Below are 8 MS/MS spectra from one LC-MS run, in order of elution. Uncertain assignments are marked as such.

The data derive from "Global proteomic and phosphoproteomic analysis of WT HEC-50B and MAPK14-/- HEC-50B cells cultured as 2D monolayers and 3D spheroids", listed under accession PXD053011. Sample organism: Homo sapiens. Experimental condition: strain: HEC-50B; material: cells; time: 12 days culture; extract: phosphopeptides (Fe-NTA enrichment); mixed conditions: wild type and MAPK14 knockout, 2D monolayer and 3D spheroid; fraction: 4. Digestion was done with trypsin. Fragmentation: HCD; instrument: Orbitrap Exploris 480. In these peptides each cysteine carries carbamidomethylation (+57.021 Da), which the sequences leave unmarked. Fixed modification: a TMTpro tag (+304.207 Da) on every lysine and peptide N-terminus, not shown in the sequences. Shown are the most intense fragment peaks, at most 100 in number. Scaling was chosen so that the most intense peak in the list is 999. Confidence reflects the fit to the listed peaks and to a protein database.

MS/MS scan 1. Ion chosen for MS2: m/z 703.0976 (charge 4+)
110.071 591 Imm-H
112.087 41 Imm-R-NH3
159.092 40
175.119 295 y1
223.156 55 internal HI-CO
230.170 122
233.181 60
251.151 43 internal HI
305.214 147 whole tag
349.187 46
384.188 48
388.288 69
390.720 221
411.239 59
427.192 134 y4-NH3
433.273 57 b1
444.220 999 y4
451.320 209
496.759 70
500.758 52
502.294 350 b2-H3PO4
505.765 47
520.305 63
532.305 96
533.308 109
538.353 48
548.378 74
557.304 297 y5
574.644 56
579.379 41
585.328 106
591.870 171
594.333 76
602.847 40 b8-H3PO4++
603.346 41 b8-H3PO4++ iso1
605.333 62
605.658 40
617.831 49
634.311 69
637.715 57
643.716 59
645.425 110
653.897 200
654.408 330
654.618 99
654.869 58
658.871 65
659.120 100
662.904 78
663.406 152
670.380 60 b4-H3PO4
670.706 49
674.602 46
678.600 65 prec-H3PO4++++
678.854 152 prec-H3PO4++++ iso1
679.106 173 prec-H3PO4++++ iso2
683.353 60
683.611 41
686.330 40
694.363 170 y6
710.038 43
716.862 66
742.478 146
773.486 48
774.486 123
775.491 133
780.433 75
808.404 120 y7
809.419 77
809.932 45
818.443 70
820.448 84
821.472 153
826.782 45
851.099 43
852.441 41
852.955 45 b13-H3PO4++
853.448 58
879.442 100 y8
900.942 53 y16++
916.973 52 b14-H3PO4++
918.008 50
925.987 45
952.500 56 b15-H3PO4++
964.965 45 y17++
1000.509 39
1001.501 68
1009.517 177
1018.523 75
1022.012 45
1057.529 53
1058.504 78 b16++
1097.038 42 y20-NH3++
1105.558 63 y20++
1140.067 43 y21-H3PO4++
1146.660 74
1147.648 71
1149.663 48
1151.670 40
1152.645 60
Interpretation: QS(+79.97)PALQHRPMGQSQANHIPGDR
Probability: 0.85
Competing matches: QSPALQHRPMGQS(+79.97)QANHIPGDR, probability 0.15
Positional isomers that this scan does not fully resolve.

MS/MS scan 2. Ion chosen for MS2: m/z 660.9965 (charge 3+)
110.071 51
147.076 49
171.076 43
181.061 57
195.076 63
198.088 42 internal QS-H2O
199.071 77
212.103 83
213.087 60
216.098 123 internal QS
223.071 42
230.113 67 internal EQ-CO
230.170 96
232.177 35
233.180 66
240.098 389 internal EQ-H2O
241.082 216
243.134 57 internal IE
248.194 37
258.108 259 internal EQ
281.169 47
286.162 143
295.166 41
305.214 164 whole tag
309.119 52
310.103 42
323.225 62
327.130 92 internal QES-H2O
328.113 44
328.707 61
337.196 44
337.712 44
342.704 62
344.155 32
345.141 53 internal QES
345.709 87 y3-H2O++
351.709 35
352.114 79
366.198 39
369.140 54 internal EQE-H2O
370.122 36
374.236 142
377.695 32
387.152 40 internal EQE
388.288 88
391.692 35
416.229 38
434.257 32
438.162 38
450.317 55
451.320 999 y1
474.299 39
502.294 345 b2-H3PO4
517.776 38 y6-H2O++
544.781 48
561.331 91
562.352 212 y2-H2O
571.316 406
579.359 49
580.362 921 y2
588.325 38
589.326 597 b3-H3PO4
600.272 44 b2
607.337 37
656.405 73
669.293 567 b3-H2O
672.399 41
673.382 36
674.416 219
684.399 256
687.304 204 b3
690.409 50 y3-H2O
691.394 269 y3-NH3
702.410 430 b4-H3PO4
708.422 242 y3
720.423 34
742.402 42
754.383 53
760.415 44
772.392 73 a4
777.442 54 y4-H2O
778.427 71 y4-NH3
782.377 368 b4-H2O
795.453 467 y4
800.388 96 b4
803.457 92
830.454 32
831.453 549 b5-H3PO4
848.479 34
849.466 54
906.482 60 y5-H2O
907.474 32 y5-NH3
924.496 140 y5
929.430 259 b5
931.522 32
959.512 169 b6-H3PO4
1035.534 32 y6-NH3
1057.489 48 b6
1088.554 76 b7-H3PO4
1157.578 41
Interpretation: S(+79.97)QSIEQESQEK
Probability: 0.99

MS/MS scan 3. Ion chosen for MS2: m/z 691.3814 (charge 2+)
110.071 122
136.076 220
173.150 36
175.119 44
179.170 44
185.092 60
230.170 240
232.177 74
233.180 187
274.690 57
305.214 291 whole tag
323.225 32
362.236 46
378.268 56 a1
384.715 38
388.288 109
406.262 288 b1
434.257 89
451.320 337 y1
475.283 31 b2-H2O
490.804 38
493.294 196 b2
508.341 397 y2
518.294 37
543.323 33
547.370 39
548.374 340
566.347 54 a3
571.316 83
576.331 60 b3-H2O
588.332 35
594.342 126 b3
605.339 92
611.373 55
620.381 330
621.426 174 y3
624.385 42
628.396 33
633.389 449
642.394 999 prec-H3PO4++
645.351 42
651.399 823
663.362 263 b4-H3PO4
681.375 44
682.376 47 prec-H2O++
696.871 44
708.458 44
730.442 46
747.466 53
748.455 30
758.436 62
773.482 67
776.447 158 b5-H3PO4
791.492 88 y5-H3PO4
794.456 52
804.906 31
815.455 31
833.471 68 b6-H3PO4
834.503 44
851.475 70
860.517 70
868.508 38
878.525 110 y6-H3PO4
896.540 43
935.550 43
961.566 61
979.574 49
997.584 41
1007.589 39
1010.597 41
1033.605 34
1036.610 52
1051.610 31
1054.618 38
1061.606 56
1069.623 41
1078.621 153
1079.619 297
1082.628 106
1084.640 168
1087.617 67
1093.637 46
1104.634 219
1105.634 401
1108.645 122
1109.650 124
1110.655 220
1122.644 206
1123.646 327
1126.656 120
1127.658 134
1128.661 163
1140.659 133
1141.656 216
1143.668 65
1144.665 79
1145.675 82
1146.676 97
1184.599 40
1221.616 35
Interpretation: TSTS(+79.97)LGK
Probability: 0.70
Competing matches: TST(+79.97)SLGK, probability 0.30
Positional isomers that this scan does not fully resolve.

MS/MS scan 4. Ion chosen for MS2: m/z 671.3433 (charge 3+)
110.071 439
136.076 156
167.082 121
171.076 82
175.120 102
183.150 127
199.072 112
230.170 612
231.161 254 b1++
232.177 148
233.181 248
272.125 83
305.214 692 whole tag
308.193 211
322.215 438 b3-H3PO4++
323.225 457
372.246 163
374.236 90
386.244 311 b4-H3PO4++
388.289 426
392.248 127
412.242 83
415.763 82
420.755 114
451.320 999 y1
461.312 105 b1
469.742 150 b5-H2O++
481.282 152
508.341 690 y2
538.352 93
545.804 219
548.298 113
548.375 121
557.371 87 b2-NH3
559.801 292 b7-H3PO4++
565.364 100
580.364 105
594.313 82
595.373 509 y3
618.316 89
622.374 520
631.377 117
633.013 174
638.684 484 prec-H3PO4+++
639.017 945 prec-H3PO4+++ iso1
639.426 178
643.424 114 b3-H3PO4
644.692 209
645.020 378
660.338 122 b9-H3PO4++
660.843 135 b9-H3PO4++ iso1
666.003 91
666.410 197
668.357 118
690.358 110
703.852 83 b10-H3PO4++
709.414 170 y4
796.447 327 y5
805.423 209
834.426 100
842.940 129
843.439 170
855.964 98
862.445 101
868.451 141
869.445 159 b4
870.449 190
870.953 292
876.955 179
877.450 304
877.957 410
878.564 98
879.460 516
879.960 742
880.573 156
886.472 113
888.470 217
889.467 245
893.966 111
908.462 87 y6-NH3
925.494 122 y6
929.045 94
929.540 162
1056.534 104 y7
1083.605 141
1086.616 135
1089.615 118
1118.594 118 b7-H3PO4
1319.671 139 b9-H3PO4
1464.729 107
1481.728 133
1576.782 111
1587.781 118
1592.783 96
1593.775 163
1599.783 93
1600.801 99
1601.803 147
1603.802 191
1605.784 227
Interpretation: RLS(+79.97)QSMESNSGK
Probability: 0.99

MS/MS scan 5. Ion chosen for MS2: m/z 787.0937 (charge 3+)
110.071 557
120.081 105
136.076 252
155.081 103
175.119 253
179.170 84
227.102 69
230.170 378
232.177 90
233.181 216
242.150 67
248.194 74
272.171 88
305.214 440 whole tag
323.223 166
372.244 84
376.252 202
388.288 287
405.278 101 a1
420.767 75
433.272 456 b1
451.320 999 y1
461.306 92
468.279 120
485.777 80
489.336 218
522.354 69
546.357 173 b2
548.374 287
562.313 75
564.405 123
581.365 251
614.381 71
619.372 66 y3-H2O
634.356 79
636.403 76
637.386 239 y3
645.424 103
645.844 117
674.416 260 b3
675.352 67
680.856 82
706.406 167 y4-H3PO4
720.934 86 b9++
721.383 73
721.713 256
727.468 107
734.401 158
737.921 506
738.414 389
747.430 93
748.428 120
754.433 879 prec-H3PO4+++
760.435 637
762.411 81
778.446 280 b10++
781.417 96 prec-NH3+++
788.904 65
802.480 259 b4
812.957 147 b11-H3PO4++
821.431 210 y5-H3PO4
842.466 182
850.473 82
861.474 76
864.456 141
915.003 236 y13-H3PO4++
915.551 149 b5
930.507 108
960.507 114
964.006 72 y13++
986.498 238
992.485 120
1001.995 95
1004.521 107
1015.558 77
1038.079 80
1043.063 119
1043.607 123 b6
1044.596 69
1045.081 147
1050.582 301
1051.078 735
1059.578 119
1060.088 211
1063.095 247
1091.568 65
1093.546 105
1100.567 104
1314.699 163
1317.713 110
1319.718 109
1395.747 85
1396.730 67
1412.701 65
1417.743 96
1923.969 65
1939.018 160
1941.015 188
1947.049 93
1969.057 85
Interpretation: QLQQLQQLRDS(+79.97)GEK
Probability: 0.99

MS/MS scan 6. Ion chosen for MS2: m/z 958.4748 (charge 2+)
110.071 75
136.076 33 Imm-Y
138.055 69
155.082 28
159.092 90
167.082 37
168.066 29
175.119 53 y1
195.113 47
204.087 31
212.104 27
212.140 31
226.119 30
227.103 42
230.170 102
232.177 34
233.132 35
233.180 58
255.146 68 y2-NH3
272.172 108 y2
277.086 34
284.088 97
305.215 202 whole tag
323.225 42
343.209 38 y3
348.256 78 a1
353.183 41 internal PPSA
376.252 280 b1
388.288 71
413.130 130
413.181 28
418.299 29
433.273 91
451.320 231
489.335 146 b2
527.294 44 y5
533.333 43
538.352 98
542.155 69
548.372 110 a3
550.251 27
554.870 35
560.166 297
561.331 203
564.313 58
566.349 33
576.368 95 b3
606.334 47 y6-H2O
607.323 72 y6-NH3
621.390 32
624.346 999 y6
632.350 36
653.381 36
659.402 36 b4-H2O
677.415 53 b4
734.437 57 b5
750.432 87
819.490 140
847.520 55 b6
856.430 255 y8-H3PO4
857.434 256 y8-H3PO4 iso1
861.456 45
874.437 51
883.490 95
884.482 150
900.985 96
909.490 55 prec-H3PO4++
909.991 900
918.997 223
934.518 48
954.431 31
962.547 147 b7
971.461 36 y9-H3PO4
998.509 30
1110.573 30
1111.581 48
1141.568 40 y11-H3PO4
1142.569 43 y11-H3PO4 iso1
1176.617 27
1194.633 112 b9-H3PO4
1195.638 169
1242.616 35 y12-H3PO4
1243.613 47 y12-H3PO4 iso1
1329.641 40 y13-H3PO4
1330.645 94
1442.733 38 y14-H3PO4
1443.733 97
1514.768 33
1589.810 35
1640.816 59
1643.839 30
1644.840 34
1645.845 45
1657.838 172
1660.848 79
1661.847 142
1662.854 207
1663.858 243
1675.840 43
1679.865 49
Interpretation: ALSTGLDYS(+79.97)PPSAPR
Probability: 0.99

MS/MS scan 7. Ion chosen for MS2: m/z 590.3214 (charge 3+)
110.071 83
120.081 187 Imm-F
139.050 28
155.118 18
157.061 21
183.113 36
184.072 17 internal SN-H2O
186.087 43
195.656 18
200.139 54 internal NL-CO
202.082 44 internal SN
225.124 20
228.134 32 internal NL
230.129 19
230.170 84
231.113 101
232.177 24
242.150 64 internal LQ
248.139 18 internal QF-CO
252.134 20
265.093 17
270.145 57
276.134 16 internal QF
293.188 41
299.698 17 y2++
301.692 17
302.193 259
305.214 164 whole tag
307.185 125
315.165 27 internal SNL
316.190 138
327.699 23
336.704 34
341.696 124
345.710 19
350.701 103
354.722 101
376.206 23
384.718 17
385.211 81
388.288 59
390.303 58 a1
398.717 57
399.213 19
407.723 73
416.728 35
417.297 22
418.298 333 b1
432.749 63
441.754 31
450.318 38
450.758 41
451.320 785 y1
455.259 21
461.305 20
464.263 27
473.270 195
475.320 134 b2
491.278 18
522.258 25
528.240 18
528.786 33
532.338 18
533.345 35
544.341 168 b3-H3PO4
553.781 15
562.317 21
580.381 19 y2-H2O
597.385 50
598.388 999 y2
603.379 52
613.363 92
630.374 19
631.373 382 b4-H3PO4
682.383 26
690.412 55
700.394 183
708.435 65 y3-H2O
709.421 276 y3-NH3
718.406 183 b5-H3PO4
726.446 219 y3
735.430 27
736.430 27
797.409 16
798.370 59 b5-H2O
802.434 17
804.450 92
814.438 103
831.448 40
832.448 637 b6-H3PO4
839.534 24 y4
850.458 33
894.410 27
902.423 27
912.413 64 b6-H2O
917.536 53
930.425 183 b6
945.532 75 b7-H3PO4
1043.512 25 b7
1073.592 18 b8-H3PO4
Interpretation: LGS(+79.97)SSNLQFK
Probability: 0.90
Competing matches: LGSS(+79.97)SNLQFK, probability 0.10
Positional isomers that this scan does not fully resolve.

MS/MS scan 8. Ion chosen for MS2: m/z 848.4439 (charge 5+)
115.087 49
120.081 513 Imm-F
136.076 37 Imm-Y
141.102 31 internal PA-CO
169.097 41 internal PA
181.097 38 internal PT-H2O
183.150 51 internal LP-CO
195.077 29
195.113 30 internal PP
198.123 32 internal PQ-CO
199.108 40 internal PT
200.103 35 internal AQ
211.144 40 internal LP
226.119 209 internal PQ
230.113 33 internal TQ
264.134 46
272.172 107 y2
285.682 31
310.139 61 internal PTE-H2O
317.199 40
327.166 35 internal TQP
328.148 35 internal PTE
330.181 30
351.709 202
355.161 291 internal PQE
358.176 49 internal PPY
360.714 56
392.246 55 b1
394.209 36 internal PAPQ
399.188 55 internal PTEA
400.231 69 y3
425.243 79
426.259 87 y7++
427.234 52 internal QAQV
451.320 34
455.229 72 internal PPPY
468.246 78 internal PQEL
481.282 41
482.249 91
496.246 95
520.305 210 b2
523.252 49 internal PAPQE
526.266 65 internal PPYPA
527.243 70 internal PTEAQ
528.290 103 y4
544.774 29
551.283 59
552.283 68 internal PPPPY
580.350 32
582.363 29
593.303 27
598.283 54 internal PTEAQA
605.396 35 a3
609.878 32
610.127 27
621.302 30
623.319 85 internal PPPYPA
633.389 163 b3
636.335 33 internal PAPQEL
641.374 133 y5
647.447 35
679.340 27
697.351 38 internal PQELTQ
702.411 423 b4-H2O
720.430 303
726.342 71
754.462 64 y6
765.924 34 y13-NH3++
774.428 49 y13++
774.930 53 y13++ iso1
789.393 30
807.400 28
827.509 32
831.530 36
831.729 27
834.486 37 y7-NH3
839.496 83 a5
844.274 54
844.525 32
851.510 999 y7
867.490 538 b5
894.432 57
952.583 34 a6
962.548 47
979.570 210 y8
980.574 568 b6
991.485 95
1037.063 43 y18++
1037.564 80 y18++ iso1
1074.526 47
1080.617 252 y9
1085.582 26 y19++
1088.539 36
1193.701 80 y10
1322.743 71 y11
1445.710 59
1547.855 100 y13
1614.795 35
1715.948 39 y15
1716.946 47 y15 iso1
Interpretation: SQLSFLPTEAQAQVS(+79.97)PPPPYPAPQELTQPLLQQPR
Probability: 0.80
Competing matches: SQLSFLPT(+79.97)EAQAQVSPPPPYPAPQELTQPLLQQPR, probability 0.15
Positional isomers that this scan does not fully resolve.